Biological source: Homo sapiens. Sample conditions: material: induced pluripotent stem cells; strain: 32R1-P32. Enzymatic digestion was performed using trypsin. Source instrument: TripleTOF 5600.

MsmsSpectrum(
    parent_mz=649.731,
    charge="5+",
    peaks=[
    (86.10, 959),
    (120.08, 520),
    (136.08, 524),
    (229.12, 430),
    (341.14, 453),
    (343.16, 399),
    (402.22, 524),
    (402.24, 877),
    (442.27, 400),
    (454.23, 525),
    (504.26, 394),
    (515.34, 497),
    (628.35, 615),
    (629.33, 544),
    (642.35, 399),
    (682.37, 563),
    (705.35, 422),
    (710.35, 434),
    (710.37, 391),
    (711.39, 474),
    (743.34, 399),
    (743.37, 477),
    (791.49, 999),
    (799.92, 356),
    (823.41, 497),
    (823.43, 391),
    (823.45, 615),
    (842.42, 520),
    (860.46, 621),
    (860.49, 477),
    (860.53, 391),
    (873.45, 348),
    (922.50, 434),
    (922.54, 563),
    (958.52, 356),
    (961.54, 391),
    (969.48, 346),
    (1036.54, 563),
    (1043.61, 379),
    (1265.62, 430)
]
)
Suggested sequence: RVYGSFLVNPESGYNVSLLYDLENLPASK (tentative, 60%)
Fragment ions: 86.10 [L/I immonium] | 402.24 [y4] | 823.45 [b7] | 136.08 [Y immonium] | 402.22 [b3-NH3] | 842.42 [b15²⁺] | 922.50 [b8] | 710.37 [b6] | 969.48 [y9-NH3]